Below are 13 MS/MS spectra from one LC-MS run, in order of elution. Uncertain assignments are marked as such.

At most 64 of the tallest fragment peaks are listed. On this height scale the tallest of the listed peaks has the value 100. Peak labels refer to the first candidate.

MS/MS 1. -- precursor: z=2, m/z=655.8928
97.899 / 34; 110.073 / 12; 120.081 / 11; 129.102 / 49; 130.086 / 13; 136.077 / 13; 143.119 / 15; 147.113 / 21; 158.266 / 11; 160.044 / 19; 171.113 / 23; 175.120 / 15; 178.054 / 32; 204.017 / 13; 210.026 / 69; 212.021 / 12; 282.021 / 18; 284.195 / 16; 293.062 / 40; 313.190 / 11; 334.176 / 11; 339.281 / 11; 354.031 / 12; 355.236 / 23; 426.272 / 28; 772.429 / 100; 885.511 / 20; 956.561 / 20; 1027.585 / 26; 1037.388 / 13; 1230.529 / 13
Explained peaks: 147.113: y1 +K; 772.429: y7; 885.511: y8 +I; 956.561: y9 +A; 1027.585: y10 +A; 171.113: b2 +AV; 284.195: b3 +L; 355.236: b4 +A; 426.272: b5 +A; 129.102: y1-H2O; 130.086: y1-NH3; 143.119: a2
Assignment: AVLAAIPNSQKAK, probability 99%
Formula: C58H103N17O17 | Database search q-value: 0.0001

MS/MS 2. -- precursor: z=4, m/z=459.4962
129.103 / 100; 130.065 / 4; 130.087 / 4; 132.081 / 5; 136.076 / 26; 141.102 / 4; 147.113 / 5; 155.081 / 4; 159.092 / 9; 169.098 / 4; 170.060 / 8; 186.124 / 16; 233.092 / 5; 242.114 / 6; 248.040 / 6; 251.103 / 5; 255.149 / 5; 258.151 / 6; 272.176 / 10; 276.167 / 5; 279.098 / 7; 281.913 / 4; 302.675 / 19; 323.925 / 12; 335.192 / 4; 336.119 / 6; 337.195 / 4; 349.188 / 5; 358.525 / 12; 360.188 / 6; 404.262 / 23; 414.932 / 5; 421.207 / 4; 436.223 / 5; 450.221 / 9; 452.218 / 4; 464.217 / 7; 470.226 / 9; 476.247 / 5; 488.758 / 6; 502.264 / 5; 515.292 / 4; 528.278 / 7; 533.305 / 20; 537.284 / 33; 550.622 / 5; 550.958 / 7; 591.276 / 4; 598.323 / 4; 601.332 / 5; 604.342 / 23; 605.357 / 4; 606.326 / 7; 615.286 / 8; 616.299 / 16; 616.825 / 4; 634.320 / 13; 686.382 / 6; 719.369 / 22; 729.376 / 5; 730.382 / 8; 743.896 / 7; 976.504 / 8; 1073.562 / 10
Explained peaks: 147.113: y1 +K; 404.262: y3 +TR; 533.305: y4 +E; 604.342: y5 +A; 302.675: y5^2; 719.369: y6 +D; 360.188: y6^2; 976.504: y9 +GSL; 488.758: y9^2; 1073.562: y10 +P; 537.284: y10^2; 358.525: y10^3; 601.332: y11^2 +K; 686.382: y13^2 +GL; 743.896: y14^2 +D; 550.622: y15^3 +Y; 186.124: b2 +GK; 349.188: b3 +Y; 464.217: b4 +D; 634.320: b6 +GL; 502.264: b10^2; 129.103: y1-H2O; 130.087: y1-NH3; 515.292: y4-H2O; 258.151: y4-H2O^2; 528.278: y10-H2O^2; 169.098: b2-NH3; 436.223: a4; 606.326: a6; 155.081: int(PG); 242.114: int(PGS); 251.103: int(YD-CO); 279.098: int(YD); 336.119: int(YDG); 470.226: int(PGSLD); 136.076: immonium Y; 550.958: y15^3 iso1
Assignment: GKYDGLKPGSLDAETRK, probability 99%
Formula: C79H131N23O27 | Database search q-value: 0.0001

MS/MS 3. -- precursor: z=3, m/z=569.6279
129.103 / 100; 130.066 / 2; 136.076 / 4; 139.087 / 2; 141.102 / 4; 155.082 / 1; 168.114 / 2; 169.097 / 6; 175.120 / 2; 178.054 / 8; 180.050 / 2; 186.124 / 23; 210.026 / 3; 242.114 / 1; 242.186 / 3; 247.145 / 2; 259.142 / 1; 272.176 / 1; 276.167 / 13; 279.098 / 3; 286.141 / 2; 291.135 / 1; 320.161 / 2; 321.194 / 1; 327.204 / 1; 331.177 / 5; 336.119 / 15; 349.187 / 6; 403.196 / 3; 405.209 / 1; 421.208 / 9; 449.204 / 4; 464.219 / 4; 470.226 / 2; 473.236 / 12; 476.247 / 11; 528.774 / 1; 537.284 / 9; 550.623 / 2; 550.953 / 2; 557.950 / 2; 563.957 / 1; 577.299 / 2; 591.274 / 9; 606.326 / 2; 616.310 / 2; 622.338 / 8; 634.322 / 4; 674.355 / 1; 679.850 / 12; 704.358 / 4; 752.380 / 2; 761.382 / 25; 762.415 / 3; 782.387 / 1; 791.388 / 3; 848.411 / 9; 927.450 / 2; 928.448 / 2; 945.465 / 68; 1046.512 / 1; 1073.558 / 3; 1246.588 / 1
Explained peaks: 175.120: y1 +R; 276.167: y2 +T; 405.209: y3 +E; 476.247: y4 +A; 591.274: y5 +D; 704.358: y6 +L; 791.388: y7 +S; 848.411: y8 +G; 945.465: y9 +P; 473.236: y9^2; 1073.558: y10 +K; 537.284: y10^2; 622.338: y12^2 +GL; 679.850: y13^2 +D; 761.382: y14^2 +Y; 550.623: y15^3 +K; 186.124: b2 +GK; 349.187: b3 +Y; 464.219: b4 +D; 634.322: b6 +GL; 762.415: b7 +K; 259.142: y2-NH3; 927.450: y9-H2O; 528.774: y10-NH3^2; 752.380: y14-H2O^2; 168.114: b2-H2O; 169.097: b2-NH3; 331.177: b3-H2O; 321.194: a3; 606.326: a6; 563.957: precursor-NH3^3; 155.082: int(PG); 242.114: int(PGS); 242.186: int(LK); 279.098: int(YD); 286.141: int(DGL); 336.119: int(YDG); 449.204: int(YDGL); 470.226: int(PGSLD); 136.076: immonium Y; 550.953: y15^3 iso1; 928.448: y9-H2O iso1
Assignment: GKYDGLKPGSLDAETR, probability 99%
Formula: C73H119N21O26 | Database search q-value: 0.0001

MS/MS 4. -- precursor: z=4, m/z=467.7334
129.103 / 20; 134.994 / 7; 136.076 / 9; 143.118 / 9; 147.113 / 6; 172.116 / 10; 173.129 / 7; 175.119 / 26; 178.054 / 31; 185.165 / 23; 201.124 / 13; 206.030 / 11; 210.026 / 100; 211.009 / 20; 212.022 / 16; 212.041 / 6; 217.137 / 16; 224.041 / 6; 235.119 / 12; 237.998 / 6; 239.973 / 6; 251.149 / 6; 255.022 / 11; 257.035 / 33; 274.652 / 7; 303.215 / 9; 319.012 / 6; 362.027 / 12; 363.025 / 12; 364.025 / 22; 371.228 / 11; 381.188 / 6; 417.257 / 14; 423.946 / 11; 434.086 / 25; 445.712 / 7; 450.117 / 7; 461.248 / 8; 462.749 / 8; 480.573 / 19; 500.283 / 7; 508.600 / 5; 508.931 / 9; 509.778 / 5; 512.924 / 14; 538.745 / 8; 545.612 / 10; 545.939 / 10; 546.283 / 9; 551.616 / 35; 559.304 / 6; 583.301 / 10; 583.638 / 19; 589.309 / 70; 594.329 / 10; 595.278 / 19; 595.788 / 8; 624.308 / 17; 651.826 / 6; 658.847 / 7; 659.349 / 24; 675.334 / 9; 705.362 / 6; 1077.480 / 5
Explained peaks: 175.119: y1 +R; 461.248: y4 +NTA; 624.308: y5 +Y; 381.188: y6^2 +H; 445.712: y7^2 +E; 538.745: y9^2 +GE; 595.278: y10^2 +L; 651.826: y11^2 +I; 480.573: y12^3 +H; 512.924: y13^3 +P; 217.137: a2; 136.076: immonium Y
Assignment: MLSPHILGEEHYNTAR, probability 99%
Formula: C81H126N24O25S | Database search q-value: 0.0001

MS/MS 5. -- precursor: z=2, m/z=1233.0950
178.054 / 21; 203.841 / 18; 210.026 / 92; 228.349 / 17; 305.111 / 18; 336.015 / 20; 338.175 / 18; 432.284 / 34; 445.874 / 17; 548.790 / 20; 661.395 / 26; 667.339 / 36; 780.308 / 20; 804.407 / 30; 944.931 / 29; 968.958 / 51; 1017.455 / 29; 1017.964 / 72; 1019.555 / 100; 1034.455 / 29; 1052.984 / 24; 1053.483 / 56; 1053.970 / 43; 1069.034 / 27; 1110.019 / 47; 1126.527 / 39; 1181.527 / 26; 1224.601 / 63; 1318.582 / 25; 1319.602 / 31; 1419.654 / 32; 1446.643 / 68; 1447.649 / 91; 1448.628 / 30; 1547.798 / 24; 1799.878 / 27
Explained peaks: 432.284: y4; 661.395: y7 +TGA; 1019.555: y10 +PNF; 667.339: b6; 804.407: b7 +H; 1034.455: b9 +DD; 1181.527: b10 +F; 1318.582: b11 +H; 1446.643: b12 +Q; 1017.455: b18^2; 1052.984: b19^2 +A; 944.931: b16-NH3^2; 1224.601: precursor-NH3^2; 1053.483: b19^2 iso1; 1447.649: b12 iso1
Assignment: TLDTVHHDDFHQPNFTGAAITK, probability 90%
Formula: C109H161N31O35 | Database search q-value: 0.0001

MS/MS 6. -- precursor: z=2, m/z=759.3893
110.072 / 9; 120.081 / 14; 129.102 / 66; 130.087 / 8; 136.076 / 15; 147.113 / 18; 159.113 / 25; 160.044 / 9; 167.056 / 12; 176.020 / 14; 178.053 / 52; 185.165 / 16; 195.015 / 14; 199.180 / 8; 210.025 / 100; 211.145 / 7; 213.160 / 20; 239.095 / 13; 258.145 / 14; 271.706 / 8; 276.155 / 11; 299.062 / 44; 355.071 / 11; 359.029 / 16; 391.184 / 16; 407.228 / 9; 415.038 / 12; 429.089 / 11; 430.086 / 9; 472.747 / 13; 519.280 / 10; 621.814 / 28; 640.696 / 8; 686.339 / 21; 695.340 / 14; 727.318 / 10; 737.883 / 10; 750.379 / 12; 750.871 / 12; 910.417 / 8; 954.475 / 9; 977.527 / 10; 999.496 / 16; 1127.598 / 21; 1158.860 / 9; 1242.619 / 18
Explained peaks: 147.113: y1 +K; 276.155: y2 +E; 391.184: y3 +D; 519.280: y4 +K; 999.496: b9; 1127.598: b10 +K; 1242.619: b11 +D; 621.814: b11^2; 686.339: b12^2 +E; 129.102: y1-H2O; 130.087: y1-NH3; 258.145: y2-H2O; 750.379: precursor-H2O^2; 750.871: precursor-NH3^2; 120.081: immonium F
Assignment: SRGFGFVTFKDEK, probability 90%
Formula: C70H104N18O20 | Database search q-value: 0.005

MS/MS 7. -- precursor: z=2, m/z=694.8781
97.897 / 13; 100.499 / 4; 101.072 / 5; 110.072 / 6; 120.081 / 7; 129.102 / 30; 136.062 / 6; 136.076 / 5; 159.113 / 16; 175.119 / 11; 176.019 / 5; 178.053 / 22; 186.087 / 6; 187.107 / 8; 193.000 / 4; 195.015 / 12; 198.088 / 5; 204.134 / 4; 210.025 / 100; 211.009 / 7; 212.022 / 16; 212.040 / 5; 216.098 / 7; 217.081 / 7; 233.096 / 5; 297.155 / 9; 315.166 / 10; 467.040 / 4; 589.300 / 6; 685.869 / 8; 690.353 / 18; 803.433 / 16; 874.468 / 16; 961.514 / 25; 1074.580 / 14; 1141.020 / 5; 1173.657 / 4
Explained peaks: 175.119: y1 +R; 589.300: y5; 690.353: y6 +T; 803.433: y7 +I; 874.468: y8 +A; 961.514: y9 +S; 1074.580: y10 +L; 1173.657: y11 +V; 216.098: b2 +QS; 315.166: b3 +V; 198.088: b2-H2O; 297.155: b3-H2O; 101.072: a1; 685.869: precursor-H2O^2
Assignment: QSVLSAITSAQQR, probability 99%
Formula: C57H101N19O21 | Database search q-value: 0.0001

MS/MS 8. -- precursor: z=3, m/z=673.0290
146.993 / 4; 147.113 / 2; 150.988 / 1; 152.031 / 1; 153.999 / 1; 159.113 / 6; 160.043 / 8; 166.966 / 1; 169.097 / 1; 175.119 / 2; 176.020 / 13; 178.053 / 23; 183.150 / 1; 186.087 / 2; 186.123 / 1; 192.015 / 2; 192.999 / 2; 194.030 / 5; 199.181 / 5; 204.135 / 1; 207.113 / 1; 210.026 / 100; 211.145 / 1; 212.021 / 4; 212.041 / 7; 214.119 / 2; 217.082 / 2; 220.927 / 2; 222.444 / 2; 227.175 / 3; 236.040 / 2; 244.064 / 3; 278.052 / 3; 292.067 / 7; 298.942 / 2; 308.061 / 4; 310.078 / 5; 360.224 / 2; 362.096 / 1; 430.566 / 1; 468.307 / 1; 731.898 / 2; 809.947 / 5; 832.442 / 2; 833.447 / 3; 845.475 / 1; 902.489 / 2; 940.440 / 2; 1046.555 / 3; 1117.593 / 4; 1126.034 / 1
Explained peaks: 147.113: y1 +K; 731.898: y12^2; 809.947: y14^2 +GV; 845.475: y15^2 +A; 902.489: y16^2 +N; 214.119: b2 +VN; 186.123: a2
Assignment: VNNAGVANALIQHEWRPK, probability 75%

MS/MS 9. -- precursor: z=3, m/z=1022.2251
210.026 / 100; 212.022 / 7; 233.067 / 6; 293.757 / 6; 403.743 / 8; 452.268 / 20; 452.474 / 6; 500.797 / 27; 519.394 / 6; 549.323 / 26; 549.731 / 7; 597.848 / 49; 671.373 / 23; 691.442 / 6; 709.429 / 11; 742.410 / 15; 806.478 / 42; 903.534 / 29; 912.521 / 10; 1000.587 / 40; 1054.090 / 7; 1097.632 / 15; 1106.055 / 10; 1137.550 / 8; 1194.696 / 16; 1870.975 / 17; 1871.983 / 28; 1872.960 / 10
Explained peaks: 709.429: y7; 806.478: y8 +P; 403.743: y8^2; 903.534: y9 +P; 452.268: y9^2; 1000.587: y10 +P; 500.797: y10^2; 1097.632: y11 +P; 549.323: y11^2; 1194.696: y12 +P; 597.848: y12^2; 1870.975: b20; 1871.983: b20 iso1
Assignment: ITASDVETAAGIAPSKSSIAPPPPPPPPVTAK, probability 60%

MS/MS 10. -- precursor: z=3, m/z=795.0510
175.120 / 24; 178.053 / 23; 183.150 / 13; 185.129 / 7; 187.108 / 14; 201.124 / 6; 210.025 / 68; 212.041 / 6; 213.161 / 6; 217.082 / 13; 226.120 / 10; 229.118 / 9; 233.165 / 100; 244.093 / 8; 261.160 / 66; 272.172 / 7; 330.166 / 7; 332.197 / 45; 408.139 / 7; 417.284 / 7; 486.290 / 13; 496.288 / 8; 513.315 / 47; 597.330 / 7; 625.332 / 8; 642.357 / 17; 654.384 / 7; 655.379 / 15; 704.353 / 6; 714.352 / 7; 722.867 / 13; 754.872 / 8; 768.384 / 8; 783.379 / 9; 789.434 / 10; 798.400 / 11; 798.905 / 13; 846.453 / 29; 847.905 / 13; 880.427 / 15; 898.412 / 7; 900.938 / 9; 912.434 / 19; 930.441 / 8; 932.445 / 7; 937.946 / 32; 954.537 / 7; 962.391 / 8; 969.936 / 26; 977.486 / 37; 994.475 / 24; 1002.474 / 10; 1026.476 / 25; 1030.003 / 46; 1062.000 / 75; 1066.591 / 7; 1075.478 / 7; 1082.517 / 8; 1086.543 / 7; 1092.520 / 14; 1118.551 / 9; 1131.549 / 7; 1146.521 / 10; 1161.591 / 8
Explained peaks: 175.120: y1 +R; 513.315: y4 +PQI; 642.357: y5 +E; 789.434: y6 +F; 846.453: y7 +G; 977.486: y8 +M; 1092.520: y9 +D; 754.872: y12^2 +RM[Oxidation]L; 847.905: y14^2 +AD; 912.434: y15^2 +E; 969.936: y16^2 +D; 1026.476: y17^2 +L; 1062.000: y18^2 +A; 1118.551: y19^2 +L; 261.160: b2 +FL; 332.197: b3 +A; 496.288: y4-NH3; 625.332: y5-NH3; 1075.478: y9-NH3; 880.427: y15-CH4SO^2; 937.946: y16-CH4SO^2; 1030.003: y18-CH4SO^2; 1086.543: y19-CH4SO^2; 233.165: a2; 185.129: int(LA); 201.124: int(LD-CO); 226.120: int(PQ); 229.118: int(LD)
Assignment: FLALDEADRM[Oxidation]LDMGFEPQIR, probability 99%
Formula: C104H163N27O33S2 | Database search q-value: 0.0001

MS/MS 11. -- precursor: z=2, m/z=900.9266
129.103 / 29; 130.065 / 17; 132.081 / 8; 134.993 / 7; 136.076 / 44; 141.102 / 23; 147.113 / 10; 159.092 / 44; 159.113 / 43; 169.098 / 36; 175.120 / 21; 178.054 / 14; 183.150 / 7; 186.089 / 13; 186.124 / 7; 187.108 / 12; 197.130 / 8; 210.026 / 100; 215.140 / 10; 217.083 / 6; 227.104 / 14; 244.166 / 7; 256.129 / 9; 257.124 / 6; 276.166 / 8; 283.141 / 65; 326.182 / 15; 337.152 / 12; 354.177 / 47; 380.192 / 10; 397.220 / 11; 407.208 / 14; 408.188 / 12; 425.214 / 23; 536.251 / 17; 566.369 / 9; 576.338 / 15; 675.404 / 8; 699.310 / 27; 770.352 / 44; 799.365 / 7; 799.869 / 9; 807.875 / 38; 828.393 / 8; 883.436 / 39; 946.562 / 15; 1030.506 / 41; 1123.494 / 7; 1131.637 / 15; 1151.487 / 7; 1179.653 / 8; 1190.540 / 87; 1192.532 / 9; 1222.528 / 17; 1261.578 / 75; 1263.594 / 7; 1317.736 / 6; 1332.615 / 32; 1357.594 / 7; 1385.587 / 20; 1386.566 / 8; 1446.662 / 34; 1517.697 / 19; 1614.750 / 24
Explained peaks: 175.120: y1 +R; 276.166: y2 +T; 407.208: y3 +M; 536.251: y4 +E; 699.310: y5 +Y; 770.352: y6 +A; 883.436: y7 +L; 1030.506: y8 +F; 1190.540: y9 +C[Carbamidomethyl]; 1261.578: y10 +A; 1332.615: y11 +A; 1446.662: y12 +N; 1517.697: y13 +A; 1614.750: y14 +P; 807.875: y14^2; 187.108: b2 +SV; 799.365: y14-NH3^2; 169.098: b2-H2O; 159.113: a2; 186.089: int(AN); 197.130: int(VP); 257.124: int(ANA); 283.141: int(PAN); 354.177: int(PANA); 425.214: int(PANAA); 136.076: immonium Y; 799.869: y14-NH3^2 iso1
Assignment: SVPANAAC[Carbamidomethyl]FLAYEMTR, probability 99%
Formula: C78H121N21O24S2 | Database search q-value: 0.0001

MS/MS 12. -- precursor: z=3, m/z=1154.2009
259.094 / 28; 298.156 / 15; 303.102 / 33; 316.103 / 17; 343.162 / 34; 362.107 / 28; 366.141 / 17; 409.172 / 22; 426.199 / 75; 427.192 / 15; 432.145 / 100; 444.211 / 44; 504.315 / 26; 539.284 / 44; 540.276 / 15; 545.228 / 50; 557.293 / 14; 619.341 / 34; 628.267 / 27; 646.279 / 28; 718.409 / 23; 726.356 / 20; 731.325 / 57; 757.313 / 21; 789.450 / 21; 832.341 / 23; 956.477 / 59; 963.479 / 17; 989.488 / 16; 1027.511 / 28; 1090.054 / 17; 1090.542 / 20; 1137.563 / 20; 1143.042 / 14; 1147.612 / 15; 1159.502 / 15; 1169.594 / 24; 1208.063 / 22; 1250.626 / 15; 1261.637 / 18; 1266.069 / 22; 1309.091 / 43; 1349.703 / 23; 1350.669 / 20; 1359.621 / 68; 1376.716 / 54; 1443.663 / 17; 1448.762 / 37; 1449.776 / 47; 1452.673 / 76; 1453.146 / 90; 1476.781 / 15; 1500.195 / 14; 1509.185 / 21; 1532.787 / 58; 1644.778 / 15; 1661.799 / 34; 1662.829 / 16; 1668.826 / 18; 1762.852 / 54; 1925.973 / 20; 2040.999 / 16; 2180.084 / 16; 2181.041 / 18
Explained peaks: 731.325: y6; 956.477: y8 +PK; 1027.511: y9 +A; 1169.594: y11 +AA; 1668.826: y15; 1925.973: y18 +AAD; 963.479: y18^2; 2040.999: y19 +D; 1208.063: y22^2 +MQD; 1309.091: y24^2 +SD; 1359.621: y25^2 +T; 1452.673: y26^2 +W; 1509.185: y27^2 +L; 343.162: b3 +DNL; 444.211: b4 +T; 557.293: b5 +L; 1443.663: y26-H2O^2; 1500.195: y27-H2O^2; 426.199: b4-H2O; 427.192: b4-NH3; 539.284: b5-H2O; 540.276: b5-NH3; 726.356: b6-NH3; 1159.502: b10-H2O
Assignment: DNLTLWTSDMQDDAADEIKEAAAPKPTEEQQ, probability 90%
Formula: C145H226N38O58S | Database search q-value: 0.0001

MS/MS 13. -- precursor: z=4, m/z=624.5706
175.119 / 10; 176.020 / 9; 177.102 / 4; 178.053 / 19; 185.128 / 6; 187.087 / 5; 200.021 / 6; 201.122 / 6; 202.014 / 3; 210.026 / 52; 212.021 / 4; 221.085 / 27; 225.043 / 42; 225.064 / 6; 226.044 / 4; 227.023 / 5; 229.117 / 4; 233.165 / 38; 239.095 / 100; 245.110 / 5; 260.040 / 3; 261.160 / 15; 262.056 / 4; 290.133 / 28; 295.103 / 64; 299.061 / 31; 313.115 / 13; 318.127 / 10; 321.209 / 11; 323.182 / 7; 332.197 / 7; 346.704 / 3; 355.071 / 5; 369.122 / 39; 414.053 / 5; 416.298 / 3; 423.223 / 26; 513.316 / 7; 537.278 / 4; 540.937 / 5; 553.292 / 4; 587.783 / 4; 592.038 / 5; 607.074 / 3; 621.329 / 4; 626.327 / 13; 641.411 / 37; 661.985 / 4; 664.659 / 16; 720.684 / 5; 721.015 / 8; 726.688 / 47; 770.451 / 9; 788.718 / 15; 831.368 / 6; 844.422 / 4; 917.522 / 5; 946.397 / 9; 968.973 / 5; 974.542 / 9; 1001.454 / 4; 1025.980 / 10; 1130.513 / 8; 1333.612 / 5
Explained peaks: 416.298: y3 +IRK; 641.411: y5 +PQ; 321.209: y5^2; 770.451: y6 +E; 917.522: y7 +F; 974.542: y8 +G; 553.292: y9^2 +M; 1025.980: y17^2; 261.160: b2 +FL; 332.197: b3 +A; 233.165: a2
Assignment: FLALDEADRMLDMGFEPQIRK, probability 90%
Formula: C110H175N29O33S2 | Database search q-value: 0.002

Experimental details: The sample derives from Arabidopsis thaliana. Flowers ground in liquid nitrogen, lysed, anti-GFP or anti-FLAG magnetic microbead IP (μMACS), elution, trypsin digestion; nanoLC-MS/MS on EASY-nanoLC-1000 with Q Exactive Plus; Mascot/Proline, spectral counting. Digestion: trypsin.